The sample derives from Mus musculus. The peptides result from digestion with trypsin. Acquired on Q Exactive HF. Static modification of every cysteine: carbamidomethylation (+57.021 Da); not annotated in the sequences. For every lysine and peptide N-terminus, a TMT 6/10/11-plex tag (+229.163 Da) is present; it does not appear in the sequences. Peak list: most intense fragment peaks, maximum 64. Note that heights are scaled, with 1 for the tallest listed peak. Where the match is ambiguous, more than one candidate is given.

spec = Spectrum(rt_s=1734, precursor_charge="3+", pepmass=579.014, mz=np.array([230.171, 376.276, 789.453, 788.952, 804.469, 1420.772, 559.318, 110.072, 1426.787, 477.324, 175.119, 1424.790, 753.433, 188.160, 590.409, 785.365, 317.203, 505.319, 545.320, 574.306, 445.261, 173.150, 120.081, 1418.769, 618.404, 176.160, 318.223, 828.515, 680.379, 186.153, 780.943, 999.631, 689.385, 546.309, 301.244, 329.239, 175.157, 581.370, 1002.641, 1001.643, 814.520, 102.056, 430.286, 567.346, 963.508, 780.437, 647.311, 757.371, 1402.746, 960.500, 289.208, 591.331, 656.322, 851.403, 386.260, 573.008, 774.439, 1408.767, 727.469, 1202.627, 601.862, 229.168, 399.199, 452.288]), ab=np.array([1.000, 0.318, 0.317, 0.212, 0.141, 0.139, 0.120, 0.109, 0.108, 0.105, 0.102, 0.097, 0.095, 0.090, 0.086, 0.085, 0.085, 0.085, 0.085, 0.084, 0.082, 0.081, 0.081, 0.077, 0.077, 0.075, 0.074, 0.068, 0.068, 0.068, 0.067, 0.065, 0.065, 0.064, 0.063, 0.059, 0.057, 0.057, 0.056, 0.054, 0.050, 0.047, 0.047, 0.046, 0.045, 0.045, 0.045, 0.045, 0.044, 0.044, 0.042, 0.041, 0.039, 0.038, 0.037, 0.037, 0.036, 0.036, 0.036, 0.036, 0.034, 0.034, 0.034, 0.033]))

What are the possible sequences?
SQEKGELEK (0.99)

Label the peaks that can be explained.
102.056 imm. E | 230.171 whole tag | 289.208 a1 | 317.203 b1 | 376.276 y1 | 445.261 b2 | 505.319 y2 | 546.309 a3 | 559.318 b6²⁺ | 573.008 precursor-H2O³⁺ | 574.306 b3 | 581.370 y6²⁺ | 618.404 y3 | 680.379 b8²⁺ | 804.469 y5

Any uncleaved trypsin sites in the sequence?
After K4; 1 in total.

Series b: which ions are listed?
b1, b2, b3, b6 and b8.